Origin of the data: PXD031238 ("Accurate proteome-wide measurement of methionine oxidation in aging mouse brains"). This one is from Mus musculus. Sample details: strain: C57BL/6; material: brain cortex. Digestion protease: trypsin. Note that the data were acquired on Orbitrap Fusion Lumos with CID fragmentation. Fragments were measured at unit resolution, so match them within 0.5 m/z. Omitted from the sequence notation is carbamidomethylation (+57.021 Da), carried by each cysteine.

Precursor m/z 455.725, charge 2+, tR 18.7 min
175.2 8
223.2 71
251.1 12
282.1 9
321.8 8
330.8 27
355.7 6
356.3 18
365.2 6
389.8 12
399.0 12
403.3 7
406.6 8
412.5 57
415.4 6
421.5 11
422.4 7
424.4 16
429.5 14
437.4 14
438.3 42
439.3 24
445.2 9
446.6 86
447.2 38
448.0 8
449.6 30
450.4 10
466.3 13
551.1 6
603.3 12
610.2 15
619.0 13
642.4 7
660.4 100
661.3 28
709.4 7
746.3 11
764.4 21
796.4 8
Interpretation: SYGHTFAK
Chance of being right: 0.99
Modifications: none; Calculated monoisotopic mass: 909.4345 Da; Explained intensity: 58%; Bonds covered: 6 of 7; From protein: Brefeldin A-inhibited guanine nucleotide-exchange protein 2 (Arfgef2, A2A5R2); Protein positions: 1368-1375; Observed mass: 909.435 Da
Fragment ions: 223.2 a2 | 251.1 b2 | 321.8 y6-H2O^2 | 330.8 y6^2 | 365.2 y3 | 403.3 y7-H2O^2 | 412.5 y7^2 | 445.2 b4 | 446.6 precursor-H2O^2 | 466.3 y4 | 603.3 y5 | 642.4 y6-H2O | 660.4 y6 | 661.3 y6+i | 746.3 b7-H2O | 764.4 b7